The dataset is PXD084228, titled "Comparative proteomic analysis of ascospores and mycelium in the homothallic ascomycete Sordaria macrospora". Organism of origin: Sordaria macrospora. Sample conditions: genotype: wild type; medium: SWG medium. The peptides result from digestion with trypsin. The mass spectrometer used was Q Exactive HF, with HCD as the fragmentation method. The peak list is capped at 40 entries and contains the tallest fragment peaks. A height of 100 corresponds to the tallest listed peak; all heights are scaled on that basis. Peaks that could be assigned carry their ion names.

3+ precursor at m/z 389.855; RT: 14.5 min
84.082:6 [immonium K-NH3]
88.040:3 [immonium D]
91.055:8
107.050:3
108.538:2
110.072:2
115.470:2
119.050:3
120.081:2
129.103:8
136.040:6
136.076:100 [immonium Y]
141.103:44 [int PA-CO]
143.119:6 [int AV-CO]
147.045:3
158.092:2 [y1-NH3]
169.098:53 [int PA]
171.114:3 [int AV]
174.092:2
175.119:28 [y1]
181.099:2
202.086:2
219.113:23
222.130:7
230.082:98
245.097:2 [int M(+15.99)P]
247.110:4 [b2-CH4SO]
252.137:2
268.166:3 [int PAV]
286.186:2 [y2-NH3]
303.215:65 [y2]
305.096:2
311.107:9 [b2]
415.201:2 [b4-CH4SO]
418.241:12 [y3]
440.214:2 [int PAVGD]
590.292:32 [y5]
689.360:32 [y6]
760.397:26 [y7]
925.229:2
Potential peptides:
1. YM(+15.99)PAVGDDKR (near certain)
Elemental formula: C49H78N14O17S; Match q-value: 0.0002; Organism: Sordaria macrospora; Measured neutral mass: 1166.543 Da; Order not shown by the fragments: Y1-M2, G6-D7